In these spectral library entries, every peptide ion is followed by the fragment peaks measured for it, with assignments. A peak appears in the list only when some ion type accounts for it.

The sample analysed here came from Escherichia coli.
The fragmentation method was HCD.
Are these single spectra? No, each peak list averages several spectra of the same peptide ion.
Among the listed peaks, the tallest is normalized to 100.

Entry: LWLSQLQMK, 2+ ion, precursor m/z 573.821
84.045 6 imm(Q-NH3)
86.097 100 imm(L/I)
101.071 10 imm(Q)
129.102 8 y1-H2O+
147.113 8 y1+
159.092 19 imm(W)
216.098 10 int. SQ
272.175 53 a2+
278.153 7 y2+
300.170 43 b2+
389.185 7 y3-NH3+
406.211 9 y3+
519.295 9 y4+
734.385 29 y6+
847.470 42 y7+
ID confidence: 99%

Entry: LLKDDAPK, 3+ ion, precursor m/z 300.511
70.065 26 imm(P)
74.060 16 y1++
84.081 12 imm(K-NH3)
86.097 100 imm(L/I)
129.102 24 y1-H2O+
130.087 3 y1-NH3+
147.113 6 y1+
199.181 13 a2+
244.167 8 y2+
315.203 2 y3+
328.666 3 y6-NH3++
337.180 3 y6++
393.722 4 y7++
545.257 6 y5+
673.351 3 y6+
ID confidence: 99%

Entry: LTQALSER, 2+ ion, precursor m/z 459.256
74.060 12 imm(T)
84.045 18 imm(E-H2O)
86.097 100 imm(L/I)
101.071 22 imm(Q)
102.055 5 imm(E)
158.092 10 y1-NH3+
175.119 38 y1+
187.144 23 a2+
197.128 7 b2-H2O+
200.103 7 int. QA
215.139 9 b2+
230.113 8 int. TQ
374.166 5 y3-NH3+
391.193 17 y3+
504.277 16 y4+
575.314 28 y5+
686.346 7 y6-NH3+
703.373 20 y6+
804.422 6 y7+
ID confidence: 99%